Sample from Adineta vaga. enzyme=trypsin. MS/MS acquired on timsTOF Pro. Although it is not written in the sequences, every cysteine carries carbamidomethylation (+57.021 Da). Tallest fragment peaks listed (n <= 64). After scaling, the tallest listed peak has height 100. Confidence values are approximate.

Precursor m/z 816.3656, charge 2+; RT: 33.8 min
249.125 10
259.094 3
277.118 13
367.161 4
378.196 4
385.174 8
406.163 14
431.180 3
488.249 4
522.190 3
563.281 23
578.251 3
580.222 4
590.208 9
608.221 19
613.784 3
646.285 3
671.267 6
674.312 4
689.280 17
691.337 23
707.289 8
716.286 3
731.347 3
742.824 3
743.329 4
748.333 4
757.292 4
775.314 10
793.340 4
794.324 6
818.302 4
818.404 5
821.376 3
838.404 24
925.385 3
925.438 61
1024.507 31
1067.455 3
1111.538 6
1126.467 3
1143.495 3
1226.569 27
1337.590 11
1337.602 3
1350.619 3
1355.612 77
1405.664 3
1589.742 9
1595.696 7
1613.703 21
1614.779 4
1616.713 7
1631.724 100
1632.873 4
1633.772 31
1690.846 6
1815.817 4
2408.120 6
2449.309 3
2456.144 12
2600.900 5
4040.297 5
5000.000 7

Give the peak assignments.
249.125 a2
259.094 int(EE)
277.118 b2
378.196 y4
406.163 b3
431.180 int(EDSV)
488.249 y5-H2O
563.281 y6
580.222 a5
590.208 b5-H2O
608.221 b5
613.784 y12 2+
674.312 y7-NH3
689.280 b6-H2O
691.337 y7
707.289 b6
742.824 y14 2+
743.329 y14 2+ M+1
794.324 b7
821.376 y8-NH3
838.404 y8
925.438 y9
1024.507 y10
1111.538 y11
1126.467 b10
1226.569 y12
1337.602 y13-H2O
1355.612 y13
1631.724 prec

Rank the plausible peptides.
FEEDSVSFQGQSGSK
ID confidence: very high

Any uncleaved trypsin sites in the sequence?
Zero.

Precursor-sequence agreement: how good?
m/z calculated: 816.3628. Resulting error: +3.4 ppm.

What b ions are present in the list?
b2, b3, b5, b6, b7 and b10.